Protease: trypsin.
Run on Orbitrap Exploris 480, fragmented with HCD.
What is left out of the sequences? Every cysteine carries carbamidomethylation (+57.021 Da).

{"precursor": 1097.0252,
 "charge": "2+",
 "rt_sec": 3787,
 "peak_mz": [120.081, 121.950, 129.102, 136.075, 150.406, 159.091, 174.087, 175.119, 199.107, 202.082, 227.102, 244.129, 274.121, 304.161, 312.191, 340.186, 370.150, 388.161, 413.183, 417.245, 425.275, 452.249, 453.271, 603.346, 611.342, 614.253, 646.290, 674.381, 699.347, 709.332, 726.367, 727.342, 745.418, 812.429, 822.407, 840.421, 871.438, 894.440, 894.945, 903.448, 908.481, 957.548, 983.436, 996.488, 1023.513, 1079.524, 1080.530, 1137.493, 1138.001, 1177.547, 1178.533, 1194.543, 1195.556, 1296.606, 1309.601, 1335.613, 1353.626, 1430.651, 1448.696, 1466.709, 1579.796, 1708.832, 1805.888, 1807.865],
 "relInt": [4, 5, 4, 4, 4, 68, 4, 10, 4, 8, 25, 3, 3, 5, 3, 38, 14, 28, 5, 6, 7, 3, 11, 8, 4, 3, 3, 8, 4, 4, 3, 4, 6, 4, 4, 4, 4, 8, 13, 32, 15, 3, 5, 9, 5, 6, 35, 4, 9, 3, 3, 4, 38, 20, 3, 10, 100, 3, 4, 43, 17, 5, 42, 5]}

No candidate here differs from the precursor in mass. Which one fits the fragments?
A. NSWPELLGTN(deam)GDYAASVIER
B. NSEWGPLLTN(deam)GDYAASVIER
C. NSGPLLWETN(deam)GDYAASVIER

Option A.

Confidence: 99%
Fragment assignments:
136.075: Imm-Y
159.091: Imm-W
174.087: a2
175.119: y1
199.107: int PE-CO
202.082: b2
227.102: int PE
274.121: int SW
304.161: y2
340.186: int PEL
370.150: b3-H2O
388.161: b3
413.183: int WPE
417.245: y3
453.271: int PELL
603.346: y5
611.342: int PELLGT
614.253: b5
674.381: y6
699.347: a6
709.332: b6-H2O
727.342: b6
745.418: y7
812.429: a7
822.407: b7-H2O
840.421: b7
894.440: y17-H2O^2+
894.945: y17-H2O^2+ iso1
903.448: y17^2+
908.481: y8
996.488: y18^2+
1023.513: y9
1080.530: y10
1177.547: y11-H2O
1178.533: y11-NH3
1195.556: y11
1296.606: y12
1335.613: y13-H2O
1353.626: y13
1448.696: y14-H2O
1466.709: y14
1579.796: y15
1708.832: y16
1805.888: y17